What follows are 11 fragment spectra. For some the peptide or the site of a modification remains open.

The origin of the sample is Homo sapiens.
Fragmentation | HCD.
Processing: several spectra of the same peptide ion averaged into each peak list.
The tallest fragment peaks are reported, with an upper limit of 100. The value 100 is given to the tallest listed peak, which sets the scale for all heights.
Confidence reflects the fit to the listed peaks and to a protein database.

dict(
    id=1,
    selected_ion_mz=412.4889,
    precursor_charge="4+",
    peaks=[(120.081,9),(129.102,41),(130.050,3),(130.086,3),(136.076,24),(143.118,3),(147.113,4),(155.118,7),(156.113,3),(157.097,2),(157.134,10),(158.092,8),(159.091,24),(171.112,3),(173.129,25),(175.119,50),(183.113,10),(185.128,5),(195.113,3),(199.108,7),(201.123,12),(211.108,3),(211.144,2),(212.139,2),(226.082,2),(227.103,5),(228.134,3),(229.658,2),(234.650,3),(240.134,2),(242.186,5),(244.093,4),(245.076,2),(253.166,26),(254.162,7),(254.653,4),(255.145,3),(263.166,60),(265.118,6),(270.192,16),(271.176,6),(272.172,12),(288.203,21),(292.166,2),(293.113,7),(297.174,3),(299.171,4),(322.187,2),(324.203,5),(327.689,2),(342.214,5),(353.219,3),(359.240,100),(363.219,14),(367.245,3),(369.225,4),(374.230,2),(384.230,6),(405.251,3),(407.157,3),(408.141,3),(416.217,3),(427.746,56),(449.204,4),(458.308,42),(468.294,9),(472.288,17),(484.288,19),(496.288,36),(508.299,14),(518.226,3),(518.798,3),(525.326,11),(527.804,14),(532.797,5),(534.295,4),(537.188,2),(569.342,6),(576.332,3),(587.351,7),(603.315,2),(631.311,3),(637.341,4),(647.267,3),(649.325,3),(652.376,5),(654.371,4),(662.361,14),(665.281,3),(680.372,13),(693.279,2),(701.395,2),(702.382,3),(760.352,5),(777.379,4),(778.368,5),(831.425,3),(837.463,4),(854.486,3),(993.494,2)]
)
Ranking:
#1 LRPEPSISLEPRPR | confident
Modified residues: none
Molecular formula: C72H123N23O21
Bond coverage: 11 of 13
Annotated peaks:
  158.09 y1-NH3
  173.13 internal-SI-CO
  175.12 y1
  183.11 internal-SI-H2O
  199.11 internal-PE-CO
  201.12 internal-SI
  227.10 internal-PE
  240.13 b4-NH3 2+
  253.17 b2-NH3
  254.16 y2-H2O
  254.65 y4-NH3 2+
  255.15 y2-NH3
  263.17 y4 2+
  270.19 b2
  272.17 y2
  297.17 b5 2+
  327.69 y5 2+
  367.25 b3
  384.23 y6 2+
  427.75 y7 2+
  468.29 a4
  484.29 y8 2+
  496.29 b4
  508.30 y4-NH3
  518.80 y9-H2O 2+
  525.33 y4
  527.80 y9 2+
  576.33 y10 2+
  637.34 y5-NH3
  652.38 a6
  654.37 y5
  662.36 b6-H2O
  680.37 b6
  837.46 y7-NH3
  854.49 y7

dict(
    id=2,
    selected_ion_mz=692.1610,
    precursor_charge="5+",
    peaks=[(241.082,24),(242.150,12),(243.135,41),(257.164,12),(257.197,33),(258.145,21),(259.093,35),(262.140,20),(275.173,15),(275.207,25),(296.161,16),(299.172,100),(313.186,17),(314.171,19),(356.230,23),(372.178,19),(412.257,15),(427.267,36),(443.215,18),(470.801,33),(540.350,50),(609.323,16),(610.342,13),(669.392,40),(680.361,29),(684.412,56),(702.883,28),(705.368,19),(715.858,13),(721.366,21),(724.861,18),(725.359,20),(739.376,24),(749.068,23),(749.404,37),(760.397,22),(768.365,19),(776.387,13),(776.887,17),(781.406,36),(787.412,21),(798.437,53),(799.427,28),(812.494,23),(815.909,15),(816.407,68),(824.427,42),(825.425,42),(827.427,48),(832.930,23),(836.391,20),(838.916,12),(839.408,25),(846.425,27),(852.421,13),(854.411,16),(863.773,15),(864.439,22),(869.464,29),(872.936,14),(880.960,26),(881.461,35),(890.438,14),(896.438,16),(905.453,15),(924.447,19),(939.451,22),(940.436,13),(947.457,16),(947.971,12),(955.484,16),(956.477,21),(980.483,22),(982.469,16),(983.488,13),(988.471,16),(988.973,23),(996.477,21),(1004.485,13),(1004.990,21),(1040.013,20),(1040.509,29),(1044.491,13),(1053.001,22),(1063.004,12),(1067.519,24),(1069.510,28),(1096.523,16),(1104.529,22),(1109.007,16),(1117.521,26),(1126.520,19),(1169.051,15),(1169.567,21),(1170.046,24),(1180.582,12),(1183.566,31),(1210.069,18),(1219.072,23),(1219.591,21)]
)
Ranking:
#1 KVQALEEANNDLENKIQDWYDKKGPAAIQK | confident
Modified residues: none
Molecular formula: C152H242N42O50
Bond coverage: 17 of 29
Annotated peaks:
  257.16 y2-H2O
  258.15 y2-NH3
  275.17 y2
  296.16 internal-ALE-H2O
  299.17 internal-VQA
  313.19 internal-QAL
  314.17 internal-ALE
  356.23 b3
  372.18 internal-LEE
  412.26 internal-VQAL
  427.27 b4
  443.22 internal-ALEE
  470.80 y9 2+
  540.35 b5
  610.34 y6-NH3
  669.39 b6
  684.41 y7
  702.88 y12 2+
  749.07 y19 3+
  749.40 y19 3+ M+1
  760.40 y13 2+
  781.41 b7-NH3
  787.41 y20 3+
  798.44 b7
  799.43 b7 M+1
  812.49 y8
  815.91 y14-NH3 2+
  824.43 y14 2+
  825.43 y21 3+
  869.46 b8
  880.96 y15 2+
  881.46 y15 2+ M+1
  905.45 b16 2+

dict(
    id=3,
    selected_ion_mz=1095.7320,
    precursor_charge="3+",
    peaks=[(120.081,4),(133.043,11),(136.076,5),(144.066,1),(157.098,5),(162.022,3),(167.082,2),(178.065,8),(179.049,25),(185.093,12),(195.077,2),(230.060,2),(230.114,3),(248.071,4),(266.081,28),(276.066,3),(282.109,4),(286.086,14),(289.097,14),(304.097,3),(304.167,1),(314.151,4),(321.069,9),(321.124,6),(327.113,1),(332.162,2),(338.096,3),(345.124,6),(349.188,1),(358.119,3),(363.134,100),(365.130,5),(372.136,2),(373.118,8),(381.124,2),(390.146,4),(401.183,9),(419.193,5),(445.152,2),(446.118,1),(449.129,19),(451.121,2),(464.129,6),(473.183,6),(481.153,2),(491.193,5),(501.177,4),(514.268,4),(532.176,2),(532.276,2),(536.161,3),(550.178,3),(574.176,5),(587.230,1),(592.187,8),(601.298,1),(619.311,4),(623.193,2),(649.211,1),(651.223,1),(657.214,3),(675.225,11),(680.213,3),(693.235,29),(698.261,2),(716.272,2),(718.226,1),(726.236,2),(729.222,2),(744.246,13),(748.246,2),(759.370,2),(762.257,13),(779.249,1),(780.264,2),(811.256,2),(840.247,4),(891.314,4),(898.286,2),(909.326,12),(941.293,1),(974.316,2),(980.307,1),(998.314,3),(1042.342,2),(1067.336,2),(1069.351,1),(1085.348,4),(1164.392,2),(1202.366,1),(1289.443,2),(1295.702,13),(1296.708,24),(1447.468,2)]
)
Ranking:
#1 [+42.0106]-TC[+57.0215]C[+57.0215]QTSFC[+57.0215]GYPSFSISGTC[+57.0215]GSSC[+57.0215]C[+57.0215]QPSC[+57.0215] | confident
Modified residues: acetylation on the N-terminus, carbamidomethylation on C2, carbamidomethylation on C3, carbamidomethylation on C8, carbamidomethylation on C19, carbamidomethylation on C23, carbamidomethylation on C24 and carbamidomethylation on C28
Molecular formula: C129H193N37O50S7
Bond coverage: 16 of 27
Annotated peaks:
  120.08 immonium F
  133.04 immonium C(cam)
  136.08 immonium Y
  144.07 b1
  157.10 internal-PS-CO
  167.08 internal-PS-H2O
  179.05 y1
  185.09 internal-PS
  230.11 internal-QT
  248.07 y2-H2O
  266.08 y2
  286.09 b2-H2O
  289.10 internal-C[+57.0215]Q
  304.10 b2
  314.15 internal-PSF-H2O
  321.07 internal-C[+57.0215]C[+57.0215]
  332.16 internal-PSF
  345.12 y3-H2O
  363.13 y3
  365.13 internal-FC[+57.0215]G
  372.14 internal-C[+57.0215]QT-H2O
  381.12 internal-C[+57.0215]GY
  390.15 internal-C[+57.0215]QT
  419.19 internal-PSFS
  446.12 b3-H2O
  449.13 internal-C[+57.0215]C[+57.0215]Q
  464.13 b3
  473.18 y4-H2O
  491.19 y4
  532.28 internal-PSFSI
  536.16 internal-SC[+57.0215]C[+57.0215]Q
  550.18 internal-C[+57.0215]C[+57.0215]QT
  574.18 b4-H2O
  592.19 b4
  619.31 internal-PSFSIS
  651.22 y5
  675.23 b5-H2O
  693.24 b5
  762.26 b6-H2O
  780.26 b6
  811.26 y6
  898.29 y7
  909.33 b7-H2O
  1042.34 y9
  1069.35 b8-H2O
  1202.37 y10
  1289.44 b10-H2O
  1447.47 y13

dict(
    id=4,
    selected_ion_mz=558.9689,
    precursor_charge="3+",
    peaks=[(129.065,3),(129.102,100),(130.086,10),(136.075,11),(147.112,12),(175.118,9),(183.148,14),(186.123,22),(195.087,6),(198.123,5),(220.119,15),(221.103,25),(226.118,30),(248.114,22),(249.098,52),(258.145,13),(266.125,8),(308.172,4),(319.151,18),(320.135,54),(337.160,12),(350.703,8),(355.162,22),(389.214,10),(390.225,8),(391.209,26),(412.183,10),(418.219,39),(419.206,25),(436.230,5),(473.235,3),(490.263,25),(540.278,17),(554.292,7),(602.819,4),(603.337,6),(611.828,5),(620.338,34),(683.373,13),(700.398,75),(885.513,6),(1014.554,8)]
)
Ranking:
#1 QHAVPQEGKPITNQK | confident
Modified residues: none
Molecular formula: C72H119N23O23
Bond coverage: 9 of 14
Annotated peaks:
  129.10 y1-H2O
  130.09 y1-NH3
  147.11 y1
  186.12 internal-GK
  198.12 internal-PQ-CO
  226.12 internal-PQ
  248.11 b2-H2O
  249.10 b2-NH3
  258.15 y2-NH3
  266.13 b2
  308.17 internal-HAV
  319.15 b3-H2O
  320.14 b3-NH3
  337.16 b3
  350.70 y6 2+
  355.16 internal-PQE
  389.21 y3
  412.18 internal-PQEG
  418.22 b4-H2O
  419.21 b4-NH3
  436.23 b4
  473.24 y4-NH3
  490.26 y4
  540.28 internal-PQEGK
  554.29 internal-PITNQ
  611.83 y11-NH3 2+
  620.34 y11 2+
  683.37 y6-NH3
  700.40 y6
  885.51 y8
  1014.55 y9

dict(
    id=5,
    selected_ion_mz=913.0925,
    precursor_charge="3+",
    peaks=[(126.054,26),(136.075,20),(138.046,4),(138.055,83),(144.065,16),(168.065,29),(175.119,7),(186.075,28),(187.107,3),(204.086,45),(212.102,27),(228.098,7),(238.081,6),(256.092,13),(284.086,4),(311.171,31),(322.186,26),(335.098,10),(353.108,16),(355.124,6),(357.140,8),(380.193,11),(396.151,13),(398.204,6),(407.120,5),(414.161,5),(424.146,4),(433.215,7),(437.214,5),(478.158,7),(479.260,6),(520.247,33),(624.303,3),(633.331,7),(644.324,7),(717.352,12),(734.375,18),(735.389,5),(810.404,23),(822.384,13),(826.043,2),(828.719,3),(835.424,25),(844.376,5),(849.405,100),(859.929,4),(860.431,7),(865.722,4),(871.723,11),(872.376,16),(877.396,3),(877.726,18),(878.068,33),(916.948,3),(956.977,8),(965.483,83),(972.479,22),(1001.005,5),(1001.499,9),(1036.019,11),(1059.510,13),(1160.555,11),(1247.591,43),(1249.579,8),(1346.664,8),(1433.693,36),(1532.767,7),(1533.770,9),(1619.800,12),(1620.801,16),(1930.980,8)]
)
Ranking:
#1 RM[+15.9949]SGEC[+57.0215]APNVSVSVSTSHTTISGGGSR | confident
Modified residues: oxidation on M2 and carbamidomethylation on C6
Molecular formula: C107H181N37O43S2
Bond coverage: 18 of 26
Annotated peaks:
  144.07 b2-NH3 2+
  175.12 y1
  311.17 internal-PNV
  398.20 internal-PNVS
  433.22 y5
  520.25 y6
  624.30 y13 2+
  633.33 y7
  717.35 y15 2+
  734.38 y8
  735.39 y8 M+1
  810.40 y17 2+
  835.42 y9
  859.93 y18 2+
  860.43 y18 2+ M+1
  916.95 y19 2+
  956.98 y20-NH3 2+
  965.48 y20 2+
  972.48 y10
  1001.01 y21 2+
  1001.50 y21 2+ M+1
  1059.51 y11
  1160.56 y12
  1247.59 y13
  1346.66 y14
  1433.69 y15
  1532.77 y16
  1533.77 y16 M+1
  1619.80 y17
  1620.80 y17 M+1

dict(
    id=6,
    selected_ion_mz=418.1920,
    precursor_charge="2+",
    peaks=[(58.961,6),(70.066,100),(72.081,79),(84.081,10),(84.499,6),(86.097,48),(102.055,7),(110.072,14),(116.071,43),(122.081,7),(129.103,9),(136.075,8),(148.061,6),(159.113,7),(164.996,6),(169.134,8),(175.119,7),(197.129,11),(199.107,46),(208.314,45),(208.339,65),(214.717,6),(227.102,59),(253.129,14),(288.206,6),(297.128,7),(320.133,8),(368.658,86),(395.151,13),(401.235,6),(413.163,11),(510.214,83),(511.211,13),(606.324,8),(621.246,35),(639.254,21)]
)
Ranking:
#1 VPEPC[+57.0215]HP | confident
Modified residues: carbamidomethylation on C5
Molecular formula: C36H54N10O11S
Bond coverage: 6 of 6
Annotated peaks:
  70.07 immonium P
  72.08 immonium V
  102.06 immonium E
  110.07 immonium H
  116.07 y1
  169.13 a2
  197.13 b2
  199.11 internal-PE-CO
  227.10 internal-PE
  253.13 y2
  320.13 y5 2+
  368.66 y6 2+
  395.15 y3-H2O
  413.16 y3
  510.21 y4
  511.21 y4 M+1
  621.25 y5-H2O
  639.25 y5

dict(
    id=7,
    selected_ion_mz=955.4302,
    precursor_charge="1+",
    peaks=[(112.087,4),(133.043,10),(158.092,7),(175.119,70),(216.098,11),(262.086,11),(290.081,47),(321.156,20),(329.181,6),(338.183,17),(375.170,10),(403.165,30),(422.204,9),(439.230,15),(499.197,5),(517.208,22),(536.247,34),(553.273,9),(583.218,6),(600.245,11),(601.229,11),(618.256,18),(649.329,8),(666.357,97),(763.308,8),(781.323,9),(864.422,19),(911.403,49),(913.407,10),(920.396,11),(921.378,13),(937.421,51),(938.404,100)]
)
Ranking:
#1 C[+57.0215]EINTYR | confident
Modified residues: carbamidomethylation on C1
Molecular formula: C39H62N12O14S
Bond coverage: 5 of 6
Annotated peaks:
  112.09 immonium R-NH3
  133.04 a1
  175.12 y1
  216.10 internal-NT
  262.09 a2
  290.08 b2
  329.18 internal-INT
  338.18 y2
  375.17 a3
  403.17 b3
  439.23 y3
  499.20 b4-H2O
  517.21 b4
  536.25 y4-NH3
  553.27 y4
  600.25 b5-H2O
  601.23 b5-NH3
  618.26 b5
  649.33 y5-NH3
  666.36 y5
  763.31 b6-H2O
  781.32 b6
  937.42 prec-H2O
  938.40 prec-NH3

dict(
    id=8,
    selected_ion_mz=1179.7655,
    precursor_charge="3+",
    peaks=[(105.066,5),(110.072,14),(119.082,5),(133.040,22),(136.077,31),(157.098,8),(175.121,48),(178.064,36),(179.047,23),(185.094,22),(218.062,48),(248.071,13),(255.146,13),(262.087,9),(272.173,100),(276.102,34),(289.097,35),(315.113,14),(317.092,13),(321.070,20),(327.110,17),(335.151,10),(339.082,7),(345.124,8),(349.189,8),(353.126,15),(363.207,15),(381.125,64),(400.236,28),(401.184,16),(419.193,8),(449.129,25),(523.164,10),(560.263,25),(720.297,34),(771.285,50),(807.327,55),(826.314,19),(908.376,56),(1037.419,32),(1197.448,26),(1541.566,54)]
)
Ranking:
#1 C[+57.0215]GYPSFSISGTC[+57.0215]GSSC[+57.0215]C[+57.0215]QPSC[+57.0215]C[+57.0215]ETSC[+57.0215]C[+57.0215]QPR | probable
Modified residues: carbamidomethylation on C1, carbamidomethylation on C12, carbamidomethylation on C16, carbamidomethylation on C17, carbamidomethylation on C21, carbamidomethylation on C22, carbamidomethylation on C26 and carbamidomethylation on C27
Molecular formula: C135H209N43O53S8
Bond coverage: 12 of 29
Annotated peaks:
  136.08 immonium Y
  157.10 internal-PS-CO
  175.12 y1
  185.09 internal-PS
  218.06 b2
  248.07 internal-SC[+57.0215]
  255.15 y2-NH3
  262.09 internal-TC[+57.0215]
  272.17 y2
  289.10 internal-C[+57.0215]Q
  321.07 internal-C[+57.0215]C[+57.0215]
  327.11 internal-PSC[+57.0215]-H2O
  345.12 internal-PSC[+57.0215]
  353.13 a3
  381.13 b3
  400.24 y3
  419.19 internal-PSFS
  449.13 internal-C[+57.0215]C[+57.0215]Q
  560.26 y4
  720.30 y5
  771.29 y12 2+
  807.33 y6
  826.31 y13-H2O 2+
  908.38 y7
  1037.42 y8
  1197.45 y9
  1541.57 y12

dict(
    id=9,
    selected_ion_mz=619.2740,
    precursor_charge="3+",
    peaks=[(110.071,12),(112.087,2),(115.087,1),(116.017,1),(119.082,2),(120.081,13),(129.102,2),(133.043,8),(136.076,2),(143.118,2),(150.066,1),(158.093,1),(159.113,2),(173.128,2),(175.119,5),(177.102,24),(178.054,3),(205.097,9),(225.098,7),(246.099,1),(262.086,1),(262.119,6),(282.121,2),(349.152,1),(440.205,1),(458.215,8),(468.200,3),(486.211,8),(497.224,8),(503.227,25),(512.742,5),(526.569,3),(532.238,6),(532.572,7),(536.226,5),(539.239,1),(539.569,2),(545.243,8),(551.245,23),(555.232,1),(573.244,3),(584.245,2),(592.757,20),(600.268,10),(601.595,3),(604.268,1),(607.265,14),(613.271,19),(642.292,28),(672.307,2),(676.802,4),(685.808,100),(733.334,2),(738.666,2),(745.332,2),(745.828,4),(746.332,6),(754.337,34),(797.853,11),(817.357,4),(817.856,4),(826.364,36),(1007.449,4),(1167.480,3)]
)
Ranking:
#1 GFGSHSVC[+57.0215]GGFRAGSC[+57.0215]GR | confident
Modified residues: carbamidomethylation on C8 and carbamidomethylation on C16
Molecular formula: C75H114N28O24S2
Bond coverage: 11 of 17
Annotated peaks:
  110.07 immonium H
  112.09 immonium R-NH3
  120.08 immonium F
  133.04 immonium C(cam)
  158.09 y1-NH3
  175.12 y1
  177.10 a2
  205.10 b2
  225.10 internal-SH
  262.12 b3
  282.12 internal-GSH
  349.15 b4
  458.22 a5
  468.20 b5-H2O
  486.21 b5
  512.74 y10 2+
  532.24 y15 3+
  532.57 y15 3+ M+1
  536.23 y5
  545.24 a6
  551.25 y16 3+
  555.23 b6-H2O
  573.24 b6
  584.25 y11-NH3 2+
  592.76 y11 2+
  600.27 y17 3+
  607.27 y6
  613.27 prec-H2O 3+
  642.29 y12 2+
  672.31 b7
  676.80 y13-H2O 2+
  685.81 y13 2+
  745.83 y14-NH3 2+
  746.33 y7-NH3
  754.34 y14 2+
  797.85 y15 2+
  817.36 y16-H2O 2+
  817.86 y16-NH3 2+
  826.36 y16 2+
  1007.45 y10-NH3
  1167.48 y11-NH3

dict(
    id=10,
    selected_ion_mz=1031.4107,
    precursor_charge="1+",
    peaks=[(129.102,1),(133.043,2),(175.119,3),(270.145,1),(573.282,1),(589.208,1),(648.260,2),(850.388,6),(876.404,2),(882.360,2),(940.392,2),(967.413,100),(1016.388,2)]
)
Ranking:
#1 [+42.0106]-M[+15.9949]YC[+57.0215]C[+57.0215]ALR | possible
Annotated peaks:
  133.04 immonium C(cam)
  175.12 y1
  967.41 prec-CH4SO

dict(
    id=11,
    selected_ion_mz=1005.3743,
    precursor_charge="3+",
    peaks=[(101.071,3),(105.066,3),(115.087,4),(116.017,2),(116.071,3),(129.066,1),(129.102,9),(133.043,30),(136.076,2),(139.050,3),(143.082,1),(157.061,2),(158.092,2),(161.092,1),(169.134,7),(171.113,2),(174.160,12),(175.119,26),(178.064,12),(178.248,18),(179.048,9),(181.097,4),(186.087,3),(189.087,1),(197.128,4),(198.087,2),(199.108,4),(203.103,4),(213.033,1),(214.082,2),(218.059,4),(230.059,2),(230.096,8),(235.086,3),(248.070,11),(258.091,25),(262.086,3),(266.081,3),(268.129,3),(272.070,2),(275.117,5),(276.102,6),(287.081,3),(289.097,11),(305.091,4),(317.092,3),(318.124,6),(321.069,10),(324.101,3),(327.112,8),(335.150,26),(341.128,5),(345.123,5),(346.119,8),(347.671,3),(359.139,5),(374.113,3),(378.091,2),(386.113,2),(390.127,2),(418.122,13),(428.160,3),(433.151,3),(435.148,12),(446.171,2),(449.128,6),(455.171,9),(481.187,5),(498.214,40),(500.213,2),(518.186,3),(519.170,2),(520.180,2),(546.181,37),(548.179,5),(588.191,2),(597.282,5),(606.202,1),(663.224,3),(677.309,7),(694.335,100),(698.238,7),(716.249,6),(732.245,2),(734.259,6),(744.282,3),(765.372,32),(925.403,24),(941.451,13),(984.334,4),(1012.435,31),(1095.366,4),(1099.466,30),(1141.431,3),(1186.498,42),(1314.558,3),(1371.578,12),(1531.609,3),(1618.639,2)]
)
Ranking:
#1 STPC[+57.0215]C[+57.0215]QPTC[+57.0215]C[+57.0215]GSSC[+57.0215]GQSSSC[+57.0215]APVYC[+57.0215]R | confident
Modified residues: carbamidomethylation on C4, carbamidomethylation on C5, carbamidomethylation on C9, carbamidomethylation on C10, carbamidomethylation on C14, carbamidomethylation on C20 and carbamidomethylation on C25
Molecular formula: C113H180N38O45S7
Bond coverage: 18 of 25
Annotated peaks:
  101.07 immonium Q
  133.04 immonium C(cam)
  136.08 immonium Y
  158.09 y1-NH3
  161.09 a2
  169.13 internal-PV-CO
  171.11 internal-TP-CO
  175.12 y1
  181.10 internal-TP-H2O
  186.09 internal-GQ
  189.09 b2
  197.13 internal-PV
  199.11 internal-TP
  218.06 internal-C[+57.0215]G
  230.06 internal-SC[+57.0215]-H2O
  230.10 internal-PC[+57.0215]-CO
  248.07 internal-SC[+57.0215]
  258.09 internal-PC[+57.0215]
  262.09 internal-TC[+57.0215]
  268.13 b3-H2O
  287.08 internal-C[+57.0215]GS-H2O
  289.10 internal-C[+57.0215]Q
  305.09 internal-C[+57.0215]GS
  318.12 y2-NH3
  321.07 internal-C[+57.0215]C[+57.0215]
  324.10 internal-YC[+57.0215]
  335.15 y2
  341.13 internal-TPC[+57.0215]-H2O
  346.12 internal-C[+57.0215]GQ
  347.67 y5 2+
  359.14 internal-TPC[+57.0215]
  378.09 internal-C[+57.0215]C[+57.0215]G
  418.12 internal-PC[+57.0215]C[+57.0215]
  428.16 b4-H2O
  433.15 internal-SC[+57.0215]GQ
  446.17 b4
  449.13 internal-C[+57.0215]C[+57.0215]Q
  481.19 y3-NH3
  498.21 y3
  519.17 internal-TPC[+57.0215]C[+57.0215]
  546.18 internal-PC[+57.0215]C[+57.0215]Q
  588.19 b5-H2O
  597.28 y4
  606.20 b5
  663.22 internal-PTC[+57.0215]C[+57.0215]GS
  677.31 y5-NH3
  694.34 y5
  716.25 b6-H2O
  734.26 b6
  744.28 internal-PC[+57.0215]C[+57.0215]QPT
  765.37 y6
  925.40 y7
  1012.44 y8
  1099.47 y9
  1186.50 y10
  1314.56 y11
  1371.58 y12
  1531.61 y13
  1618.64 y14